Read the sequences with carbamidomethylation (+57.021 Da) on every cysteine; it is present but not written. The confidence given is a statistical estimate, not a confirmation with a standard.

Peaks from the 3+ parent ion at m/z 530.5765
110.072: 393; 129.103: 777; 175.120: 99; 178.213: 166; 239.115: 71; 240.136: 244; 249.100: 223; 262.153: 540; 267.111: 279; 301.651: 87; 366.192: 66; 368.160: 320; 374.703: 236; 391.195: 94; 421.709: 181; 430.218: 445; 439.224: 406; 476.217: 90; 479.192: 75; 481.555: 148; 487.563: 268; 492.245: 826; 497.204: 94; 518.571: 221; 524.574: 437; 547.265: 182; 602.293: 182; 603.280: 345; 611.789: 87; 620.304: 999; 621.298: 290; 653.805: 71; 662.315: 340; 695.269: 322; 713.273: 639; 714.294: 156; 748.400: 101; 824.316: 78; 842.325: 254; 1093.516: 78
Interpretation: (+42.01)-SHTETDEKQTESR (fairly confident, 90%)
PTMs: acetylation on the N-terminus
Molecular formula: C62H100N20O29
Calculated mass: 1588.6965 Da
Cleavages seen: 11 of 12
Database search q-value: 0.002
Neutral mass: 1588.708 Da
Order taken from the database: T5-D6
Peak assignments: 110.07 H immonium; 175.12 y1; 239.12 a2; 249.10 b4(2+); 262.15 y2; 267.11 b2; 301.65 y5-H2O(2+); 366.19 y6-NH3(2+); 368.16 b3; 374.70 y6(2+); 391.20 y3; 430.22 y7-H2O(2+); 439.22 y7(2+); 479.19 b4-H2O; 487.56 y12(3+); 492.25 y4; 497.20 b4; 524.57 p-H2O(3+); 547.27 y9(2+); 602.29 y5-H2O; 603.28 y5-NH3; 611.79 y10(2+); 620.30 y5; 621.30 y5 13C; 653.81 y11-NH3(2+); 662.32 y11(2+); 695.27 b6-H2O; 713.27 b6; 748.40 y6; 824.32 b7-H2O; 842.33 b7; 1093.52 y9

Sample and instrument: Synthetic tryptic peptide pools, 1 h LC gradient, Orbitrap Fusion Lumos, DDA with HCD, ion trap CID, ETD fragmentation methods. Tandem mass spectra were obtained by HCD. No biological sample was used; the peptides were synthesised.